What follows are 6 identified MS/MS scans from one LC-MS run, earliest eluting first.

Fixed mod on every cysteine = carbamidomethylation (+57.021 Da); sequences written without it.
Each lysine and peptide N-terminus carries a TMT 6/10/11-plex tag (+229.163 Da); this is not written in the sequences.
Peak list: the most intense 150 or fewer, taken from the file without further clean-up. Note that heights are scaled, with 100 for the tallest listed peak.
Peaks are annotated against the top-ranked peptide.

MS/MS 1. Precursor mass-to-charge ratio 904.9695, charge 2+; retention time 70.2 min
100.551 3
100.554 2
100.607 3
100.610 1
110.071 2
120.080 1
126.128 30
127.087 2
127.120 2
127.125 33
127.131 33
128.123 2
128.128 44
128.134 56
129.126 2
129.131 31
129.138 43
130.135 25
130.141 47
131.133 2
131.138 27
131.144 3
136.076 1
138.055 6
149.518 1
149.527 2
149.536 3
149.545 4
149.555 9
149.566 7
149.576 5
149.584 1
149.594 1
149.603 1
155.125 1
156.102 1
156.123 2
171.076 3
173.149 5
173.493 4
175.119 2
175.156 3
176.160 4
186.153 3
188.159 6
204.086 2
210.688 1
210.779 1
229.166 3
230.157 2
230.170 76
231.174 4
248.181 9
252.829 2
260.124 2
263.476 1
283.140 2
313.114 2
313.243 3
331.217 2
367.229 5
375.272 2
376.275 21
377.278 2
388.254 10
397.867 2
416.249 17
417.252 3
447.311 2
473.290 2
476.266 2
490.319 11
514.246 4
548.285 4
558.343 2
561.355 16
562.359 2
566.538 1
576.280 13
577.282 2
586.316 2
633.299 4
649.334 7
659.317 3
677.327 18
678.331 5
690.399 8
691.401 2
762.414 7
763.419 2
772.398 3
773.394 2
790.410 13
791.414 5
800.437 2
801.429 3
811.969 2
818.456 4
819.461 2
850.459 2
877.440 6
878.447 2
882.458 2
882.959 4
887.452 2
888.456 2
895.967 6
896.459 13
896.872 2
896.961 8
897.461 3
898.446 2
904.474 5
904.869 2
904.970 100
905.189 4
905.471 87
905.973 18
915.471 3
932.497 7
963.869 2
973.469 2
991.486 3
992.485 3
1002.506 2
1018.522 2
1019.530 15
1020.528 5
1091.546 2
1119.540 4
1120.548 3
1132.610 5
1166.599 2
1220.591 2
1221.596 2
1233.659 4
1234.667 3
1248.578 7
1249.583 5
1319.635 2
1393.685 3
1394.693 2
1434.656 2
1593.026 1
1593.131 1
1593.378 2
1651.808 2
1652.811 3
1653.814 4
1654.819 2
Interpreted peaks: y1 +K = 376.275 | y2 +N = 490.319 | y3 +A = 561.355 | y4 +E = 690.399 | y5 +Q = 818.456 | y6 +N = 932.497 | y7 +S = 1019.530 | y8 +I = 1132.610 | y9 +T = 1233.659 | y10 +C = 1393.685 | b1 +W = 416.249 | b2 +C = 576.280 | b3 +T = 677.327 | b4 +I = 790.410 | b5 +S = 877.440 | b6 +N = 991.486 | b7 +Q = 1119.540 | b8 +E = 1248.578 | b9 +A = 1319.635 | y2-17 = 473.290 | y5-18 = 800.437 | y5-17 = 801.429 | y6-17 = 915.471 | y7-17 = 1002.506 | b3-18 = 659.317 | b4-18 = 772.398 | b6-18 = 973.469 | a1 = 388.254 | a2 = 548.285 | a3 = 649.334 | a4 = 762.414 | a7 = 1091.546 | a8 = 1220.591 | parent-18^2 = 895.967 | parent-17^2 = 896.459 | parent^2 = 904.970 | cleaved tag = 230.170 | reporter = 126.128 | reporter = 127.120 | reporter = 127.125 | reporter = 127.131 | reporter = 128.123 | reporter = 128.128 | reporter = 128.134 | reporter = 129.126 | reporter = 129.131 | reporter = 129.138 | reporter = 130.135 | reporter = 130.141 | reporter = 131.133 | reporter = 131.138 | reporter = 131.144 | cleaved tag M+1 = 231.174 | y1 M+1 = 377.278 | b1 M+1 = 417.252 | y3 M+1 = 562.359 | b2 M+1 = 577.282 | b3 M+1 = 678.331 | y4 M+1 = 691.401 | a4 M+1 = 763.419 | b4 M+1 = 791.414 | y5 M+1 = 819.461 | b5 M+1 = 878.447 | parent-17^2 M+1 = 896.961 | parent-17^2 M+2 = 897.461 | parent^2 M+1 = 905.471 | parent^2 M+2 = 905.973 | b6 M+1 = 992.485 | y7 M+1 = 1020.528 | b7 M+1 = 1120.548 | a8 M+1 = 1221.596 | y9 M+1 = 1234.667 | b8 M+1 = 1249.583 | y10 M+1 = 1394.693
Putative IDs:
  WCTISNQEANK [0.99]
Elemental formula: C72[13C]8H127N19[15N]2O24S
Calculated monoisotopic mass: 1807.9293 Da
Neutral mass: 1807.924 Da

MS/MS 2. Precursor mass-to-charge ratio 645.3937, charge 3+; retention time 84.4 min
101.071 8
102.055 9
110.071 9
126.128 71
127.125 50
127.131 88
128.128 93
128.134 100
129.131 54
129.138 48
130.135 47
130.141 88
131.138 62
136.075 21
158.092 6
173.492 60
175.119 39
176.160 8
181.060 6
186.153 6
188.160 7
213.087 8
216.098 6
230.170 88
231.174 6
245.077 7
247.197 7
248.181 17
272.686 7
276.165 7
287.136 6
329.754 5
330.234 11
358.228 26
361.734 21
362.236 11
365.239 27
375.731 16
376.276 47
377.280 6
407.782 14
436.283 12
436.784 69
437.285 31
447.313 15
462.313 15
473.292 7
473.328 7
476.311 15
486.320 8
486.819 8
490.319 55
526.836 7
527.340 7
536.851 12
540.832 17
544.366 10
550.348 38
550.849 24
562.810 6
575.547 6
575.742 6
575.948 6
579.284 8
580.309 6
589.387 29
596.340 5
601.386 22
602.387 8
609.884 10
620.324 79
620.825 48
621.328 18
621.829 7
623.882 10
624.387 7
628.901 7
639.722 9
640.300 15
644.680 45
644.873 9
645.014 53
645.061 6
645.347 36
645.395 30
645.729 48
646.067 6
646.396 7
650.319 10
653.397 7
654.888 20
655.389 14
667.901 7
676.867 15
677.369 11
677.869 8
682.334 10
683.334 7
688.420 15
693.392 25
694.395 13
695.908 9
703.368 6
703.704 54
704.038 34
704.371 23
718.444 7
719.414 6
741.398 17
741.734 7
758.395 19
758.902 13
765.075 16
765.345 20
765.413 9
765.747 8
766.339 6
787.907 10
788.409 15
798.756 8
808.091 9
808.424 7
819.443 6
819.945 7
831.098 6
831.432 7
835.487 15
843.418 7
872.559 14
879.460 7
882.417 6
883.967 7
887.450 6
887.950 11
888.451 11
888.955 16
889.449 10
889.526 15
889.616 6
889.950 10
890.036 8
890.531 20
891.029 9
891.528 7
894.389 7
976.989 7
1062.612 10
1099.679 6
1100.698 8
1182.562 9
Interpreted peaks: y1 +K = 376.276 | y2 +A = 447.313 | y3 +P = 544.366 | y3^2 = 272.686 | y4 +G = 601.386 | y5 +S = 688.420 | y6 +F = 835.487 | y8 +VQ = 1062.612 | b4 = 872.559 | b4^2 = 436.784 | b5^2 +V = 486.320 | b6 +Q = 1099.679 | b6^2 = 550.348 | b7^2 +F = 623.882 | b9^2 +SG = 695.908 | y3-17 = 527.340 | parent-17^3 = 639.722 | parent^3 = 645.395 | imm Q = 101.071 | cleaved tag = 230.170 | reporter = 126.128 | reporter = 127.125 | reporter = 127.131 | reporter = 128.128 | reporter = 128.134 | reporter = 129.131 | reporter = 129.138 | reporter = 130.135 | reporter = 130.141 | reporter = 131.138 | cleaved tag M+1 = 231.174 | y1 M+1 = 377.280 | b4^2 M+1 = 437.285 | b5^2 M+1 = 486.819 | b6^2 M+1 = 550.849 | y4 M+1 = 602.387 | b7^2 M+1 = 624.387 | parent^3 M+1 = 645.729 | parent^3 M+2 = 646.067 | parent^3 M+3 = 646.396
Putative IDs:
  GKLDVQFSGPAK [0.99]
Elemental formula: C80[13C]12H151N18[15N]3O23
Calculated monoisotopic mass: 1933.1605 Da
Protein's organism: Sus scrofa
Neutral mass: 1933.159 Da

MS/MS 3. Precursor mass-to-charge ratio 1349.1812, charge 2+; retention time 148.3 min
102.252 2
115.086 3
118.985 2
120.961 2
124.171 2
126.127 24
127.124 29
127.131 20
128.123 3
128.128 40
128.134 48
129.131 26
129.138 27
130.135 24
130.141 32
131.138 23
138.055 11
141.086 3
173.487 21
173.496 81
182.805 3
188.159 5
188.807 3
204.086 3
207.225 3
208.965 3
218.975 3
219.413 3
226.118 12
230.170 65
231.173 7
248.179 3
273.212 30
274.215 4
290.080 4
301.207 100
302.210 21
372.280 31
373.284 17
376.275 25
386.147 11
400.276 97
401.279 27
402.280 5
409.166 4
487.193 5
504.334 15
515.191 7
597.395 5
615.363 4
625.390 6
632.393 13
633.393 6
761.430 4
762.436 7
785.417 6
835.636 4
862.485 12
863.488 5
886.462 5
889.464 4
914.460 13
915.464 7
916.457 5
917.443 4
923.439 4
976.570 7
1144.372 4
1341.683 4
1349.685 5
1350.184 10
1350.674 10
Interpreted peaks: y1 +K = 376.275 | y2 +Q = 504.334 | y3 +Q = 632.393 | y4 +E = 761.430 | y5 +T = 862.485 | b1 +A = 301.207 | b2 +V = 400.276 | b4 +PQ = 625.390 | b5 +C = 785.417 | b6 +E = 914.460 | y3-17 = 615.363 | a1 = 273.212 | a2 = 372.280 | a4 = 597.395 | a6 = 886.462 | PQ internal = 226.118 | CE internal = 290.080 | PQC internal = 386.147 | PQCE internal = 515.191 | cleaved tag = 230.170 | reporter = 126.127 | reporter = 127.124 | reporter = 127.131 | reporter = 128.123 | reporter = 128.128 | reporter = 128.134 | reporter = 129.131 | reporter = 129.138 | reporter = 130.135 | reporter = 130.141 | reporter = 131.138 | cleaved tag M+1 = 231.173 | a1 M+1 = 274.215 | b1 M+1 = 302.210 | a2 M+1 = 373.284 | b2 M+1 = 401.279 | b2 M+2 = 402.280 | y3 M+1 = 633.393 | y5 M+1 = 863.488 | b6 M+1 = 915.464
Putative IDs:
  AVPQCEPGSGFSFELTEQQK [0.99]
Elemental formula: C113[13C]8H187N27[15N]2O38S
Calculated monoisotopic mass: 2696.3522 Da
Neutral mass: 2696.348 Da

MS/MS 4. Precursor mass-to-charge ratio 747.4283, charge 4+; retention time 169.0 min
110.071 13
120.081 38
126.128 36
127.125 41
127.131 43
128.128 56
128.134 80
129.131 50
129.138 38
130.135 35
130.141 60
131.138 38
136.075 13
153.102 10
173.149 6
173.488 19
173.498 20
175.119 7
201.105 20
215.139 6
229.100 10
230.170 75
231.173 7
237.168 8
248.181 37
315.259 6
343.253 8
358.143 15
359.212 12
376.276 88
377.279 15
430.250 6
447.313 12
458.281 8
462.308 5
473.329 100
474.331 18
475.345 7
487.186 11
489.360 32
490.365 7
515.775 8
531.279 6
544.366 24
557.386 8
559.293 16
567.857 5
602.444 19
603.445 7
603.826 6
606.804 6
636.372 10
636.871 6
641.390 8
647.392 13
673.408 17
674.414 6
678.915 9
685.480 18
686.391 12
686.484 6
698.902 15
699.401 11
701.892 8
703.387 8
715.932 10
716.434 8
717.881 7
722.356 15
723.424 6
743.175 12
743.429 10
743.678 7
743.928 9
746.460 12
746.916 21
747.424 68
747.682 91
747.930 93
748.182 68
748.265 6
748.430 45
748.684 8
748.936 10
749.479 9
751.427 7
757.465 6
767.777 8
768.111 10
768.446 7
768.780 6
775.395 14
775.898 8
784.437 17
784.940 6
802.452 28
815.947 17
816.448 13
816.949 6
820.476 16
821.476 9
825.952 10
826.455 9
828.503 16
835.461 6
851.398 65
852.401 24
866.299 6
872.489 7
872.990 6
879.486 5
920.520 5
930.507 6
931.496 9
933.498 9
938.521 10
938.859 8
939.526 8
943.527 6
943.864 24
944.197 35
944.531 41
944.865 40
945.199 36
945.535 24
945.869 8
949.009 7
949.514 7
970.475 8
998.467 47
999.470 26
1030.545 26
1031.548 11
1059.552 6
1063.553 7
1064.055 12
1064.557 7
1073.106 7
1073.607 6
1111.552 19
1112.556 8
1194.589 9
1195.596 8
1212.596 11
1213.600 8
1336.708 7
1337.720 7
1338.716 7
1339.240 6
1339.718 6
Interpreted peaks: y1 +K = 376.276 | y5 = 820.476 | y10^2 = 678.915 | y11^2 +E = 743.429 | y16^3 = 767.777 | b1 +E = 359.212 | b2 +V = 458.281 | b4 +LD = 686.391 | b7^2 +KNN = 636.372 | b8^2 +M = 701.892 | b9^2 +V = 751.427 | b10^2 +E = 815.947 | b11^2 +L = 872.489 | parent-17^4 = 743.175 | imm F = 120.081 | cleaved tag = 230.170 | reporter = 126.128 | reporter = 127.125 | reporter = 127.131 | reporter = 128.128 | reporter = 128.134 | reporter = 129.131 | reporter = 129.138 | reporter = 130.135 | reporter = 130.141 | reporter = 131.138 | cleaved tag M+1 = 231.173 | y1 M+1 = 377.279 | b7^2 M+1 = 636.871 | y11^2 M+1 = 743.928 | y16^3 M+1 = 768.111 | y16^3 M+2 = 768.446 | y16^3 M+3 = 768.780 | b10^2 M+1 = 816.448 | b10^2 M+2 = 816.949 | y5 M+1 = 821.476 | b11^2 M+1 = 872.990
Putative IDs:
  EVLDKNNMVELLGPRPFAEK [0.98]
Elemental formula: C126[13C]12H227N30[15N]3O37S
Calculated monoisotopic mass: 2985.6930 Da
Neutral mass: 2985.684 Da
Probable co-eluting peptide: AEEYEFLTPMEEAPK, charge 3, m/z 748.05; its peaks: b2 = 430.250 | y2 = 473.329 | y3 = 544.366 | b3 = 559.293 | y4 = 673.408 | b4 = 722.356 | y5 = 802.452 | b5 = 851.398 | b6 = 998.467 | y7 = 1030.545 | b7 = 1111.552 | b8 = 1212.596

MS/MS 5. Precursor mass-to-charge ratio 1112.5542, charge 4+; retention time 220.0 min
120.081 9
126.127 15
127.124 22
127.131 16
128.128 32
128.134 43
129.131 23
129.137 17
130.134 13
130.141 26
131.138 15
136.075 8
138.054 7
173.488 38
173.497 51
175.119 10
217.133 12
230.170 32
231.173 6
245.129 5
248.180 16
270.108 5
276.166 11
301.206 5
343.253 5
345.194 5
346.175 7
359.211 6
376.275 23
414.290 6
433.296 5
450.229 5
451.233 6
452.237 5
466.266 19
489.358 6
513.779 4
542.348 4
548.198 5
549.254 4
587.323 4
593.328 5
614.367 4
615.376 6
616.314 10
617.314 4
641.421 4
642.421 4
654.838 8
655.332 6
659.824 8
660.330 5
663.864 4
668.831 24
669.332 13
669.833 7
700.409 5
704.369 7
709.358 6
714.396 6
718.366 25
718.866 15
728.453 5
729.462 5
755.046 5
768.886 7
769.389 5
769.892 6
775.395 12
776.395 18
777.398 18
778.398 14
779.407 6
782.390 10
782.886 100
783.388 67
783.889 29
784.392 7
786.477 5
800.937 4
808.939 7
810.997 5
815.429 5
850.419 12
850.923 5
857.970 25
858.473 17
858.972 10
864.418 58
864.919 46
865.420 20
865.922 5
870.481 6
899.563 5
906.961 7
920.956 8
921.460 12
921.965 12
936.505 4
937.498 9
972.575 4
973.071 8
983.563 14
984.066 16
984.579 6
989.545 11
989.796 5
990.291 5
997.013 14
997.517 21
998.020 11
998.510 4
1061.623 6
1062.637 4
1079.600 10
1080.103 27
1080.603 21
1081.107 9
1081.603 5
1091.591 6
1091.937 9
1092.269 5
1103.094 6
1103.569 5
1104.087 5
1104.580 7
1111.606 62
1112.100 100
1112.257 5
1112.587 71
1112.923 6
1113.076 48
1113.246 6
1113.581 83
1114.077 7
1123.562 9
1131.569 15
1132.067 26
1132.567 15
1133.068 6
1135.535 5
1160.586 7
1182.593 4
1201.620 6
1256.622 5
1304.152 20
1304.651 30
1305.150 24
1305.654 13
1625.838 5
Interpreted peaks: y1 +R = 175.119 | y8 = 870.481 | y16^2 = 857.970 | y18^2 +YD = 997.013 | y21^2 +PGD = 1131.569 | y24^2 +PFT = 1304.152 | b1 +D = 345.194 | b4^2 +NKD = 466.266 | b8^2 = 668.831 | b9^2 +V = 718.366 | b10^2 +E = 782.886 | b11^2 +Y = 864.418 | b12^2 +I = 920.956 | y4-17^2 = 245.129 | b8-18^2 = 659.824 | b9-18^2 = 709.358 | PGD internal = 270.108 | PFT internal = 346.175 | PGDYD internal = 548.198 | imm F = 120.081 | imm Y = 136.075 | cleaved tag = 230.170 | reporter = 126.127 | reporter = 127.124 | reporter = 127.131 | reporter = 128.128 | reporter = 128.134 | reporter = 129.131 | reporter = 129.137 | reporter = 130.134 | reporter = 130.141 | reporter = 131.138 | cleaved tag M+1 = 231.173 | b8-18^2 M+1 = 660.330 | b8^2 M+1 = 669.332 | b8^2 M+2 = 669.833 | b9^2 M+1 = 718.866 | b10^2 M+1 = 783.388 | b10^2 M+2 = 783.889 | b10^2 M+3 = 784.392 | y16^2 M+1 = 858.473 | y16^2 M+2 = 858.972 | b11^2 M+1 = 864.919 | b11^2 M+2 = 865.420 | b11^2 M+3 = 865.922 | b12^2 M+1 = 921.460 | b12^2 M+2 = 921.965 | y18^2 M+1 = 997.517 | y18^2 M+2 = 998.020 | y21^2 M+1 = 1132.067 | y21^2 M+2 = 1132.567 | y21^2 M+3 = 1133.068 | y24^2 M+1 = 1304.651 | y24^2 M+2 = 1305.150 | y24^2 M+3 = 1305.654
Putative IDs:
  DNKDGSCTVEYIPFTPGDYDVNITFGGRPIPGSPFR [0.90]
Elemental formula: C194[13C]8H302N48[15N]2O61S
Calculated monoisotopic mass: 4446.1996 Da
Neutral mass: 4446.188 Da

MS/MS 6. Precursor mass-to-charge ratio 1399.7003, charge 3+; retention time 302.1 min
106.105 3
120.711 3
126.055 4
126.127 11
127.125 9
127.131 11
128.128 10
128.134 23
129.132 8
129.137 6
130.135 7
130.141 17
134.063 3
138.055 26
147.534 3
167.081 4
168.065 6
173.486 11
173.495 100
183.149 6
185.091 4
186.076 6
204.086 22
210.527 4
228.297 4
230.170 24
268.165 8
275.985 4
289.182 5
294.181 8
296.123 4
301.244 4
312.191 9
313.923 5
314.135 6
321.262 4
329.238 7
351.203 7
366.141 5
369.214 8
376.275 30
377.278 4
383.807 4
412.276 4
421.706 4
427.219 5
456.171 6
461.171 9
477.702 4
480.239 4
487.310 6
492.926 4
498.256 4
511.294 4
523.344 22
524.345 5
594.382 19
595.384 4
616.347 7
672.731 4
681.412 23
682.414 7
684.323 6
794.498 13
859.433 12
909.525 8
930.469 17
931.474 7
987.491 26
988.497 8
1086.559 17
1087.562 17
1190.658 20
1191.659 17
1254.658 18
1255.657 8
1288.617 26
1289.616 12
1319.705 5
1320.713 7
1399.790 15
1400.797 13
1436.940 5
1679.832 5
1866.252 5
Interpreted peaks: y1 +K = 376.275 | y2 +F = 523.344 | y3 +A = 594.382 | y4 +S = 681.412 | y5 +L = 794.498 | y6 +D = 909.525 | y9 +PTM(+15.99) = 1254.658 | b1 +V = 329.238 | b3 +SA = 487.310 | b4 +E = 616.347 | b6 +NE = 859.433 | b7 +A = 930.469 | b8 +G = 987.491 | b9 +V = 1086.559 | b11 +SD = 1288.617 | y3-17^2 = 289.182 | y9-64 = 1190.658 | y10-64 = 1319.705 | a1 = 301.244 | LGP internal = 268.165 | PLT-18 internal = 294.181 | PSE-18 internal = 296.123 | PLT internal = 312.191 | PSE internal = 314.135 | GPLT internal = 369.214 | PSEI internal = 427.219 | PTM(+15.99)D internal = 461.171 | PLTAD internal = 498.256 | cleaved tag = 230.170 | reporter = 126.127 | reporter = 127.125 | reporter = 127.131 | reporter = 128.128 | reporter = 128.134 | reporter = 129.132 | reporter = 129.137 | reporter = 130.135 | reporter = 130.141 | y1 M+1 = 377.278 | y2 M+1 = 524.345 | y3 M+1 = 595.384 | y4 M+1 = 682.414 | b7 M+1 = 931.474 | b8 M+1 = 988.497 | b9 M+1 = 1087.562 | y9-64 M+1 = 1191.659 | y9 M+1 = 1255.657 | b11 M+1 = 1289.616 | y10-64 M+1 = 1320.713
Putative IDs:
  VSAENEAGVSDPSEILGPLTADDAFVEPTM(+15.99)DLSAFK [0.90]
Elemental formula: C178[13C]8H292N40[15N]2O65S
Calculated monoisotopic mass: 4196.0764 Da
Neutral mass: 4196.079 Da

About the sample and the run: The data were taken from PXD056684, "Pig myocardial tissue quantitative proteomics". The sample was prepared from Sus scrofa domesticus. The sample: strain: Large White; material: myocardial tissue. Proteins were cut into peptides with trypsin. The instrument was Orbitrap Fusion, and the fragmentation method was HCD.